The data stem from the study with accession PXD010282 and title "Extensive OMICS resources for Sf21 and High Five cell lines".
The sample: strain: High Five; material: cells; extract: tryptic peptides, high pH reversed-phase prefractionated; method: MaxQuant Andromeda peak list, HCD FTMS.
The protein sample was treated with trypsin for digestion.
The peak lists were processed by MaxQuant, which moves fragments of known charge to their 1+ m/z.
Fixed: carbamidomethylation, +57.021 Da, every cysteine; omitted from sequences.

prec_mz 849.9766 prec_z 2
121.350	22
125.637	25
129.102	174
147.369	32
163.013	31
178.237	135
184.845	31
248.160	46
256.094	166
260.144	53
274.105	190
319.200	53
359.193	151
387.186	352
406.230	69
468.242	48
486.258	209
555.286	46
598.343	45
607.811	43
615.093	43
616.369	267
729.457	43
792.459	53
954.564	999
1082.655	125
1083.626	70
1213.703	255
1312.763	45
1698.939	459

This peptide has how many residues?
The peptide has 17 residues.

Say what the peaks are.
y2 = 248.160 | y3 = 319.200 | y4 = 406.230 | y6 = 616.369 | y7 = 729.457 | y10 = 954.564 | y11 = 1082.655 | y12 = 1213.703 | y13 = 1312.763 | y16^2 = 792.459 | b3 = 274.105 | b4 = 387.186 | b5 = 486.258 | y1-18 = 129.102 | y12-18^2 = 598.343 | b3-18 = 256.094 | b5-18 = 468.242 | a4 = 359.193 | p = 1698.939 | internal-MK = 260.144

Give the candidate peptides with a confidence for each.
1. DTGLVMKPGALPLSATK, probability 99%

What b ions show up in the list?
b3, b4 and b5.

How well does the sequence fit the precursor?
The error is 0.0 ppm, given a calculated m/z of 849.9766.

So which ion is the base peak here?
m/z 954.564, ion y10, the last 10 residues (PGALPLSATK), charge 1+.

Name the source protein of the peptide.
Corepressor interacting with RBPJ 1-like (LOC118267006, A0A9R0EIV1, Spodoptera frugiperda), residues 181 to 197 (not unique: other genes encoding it, 2).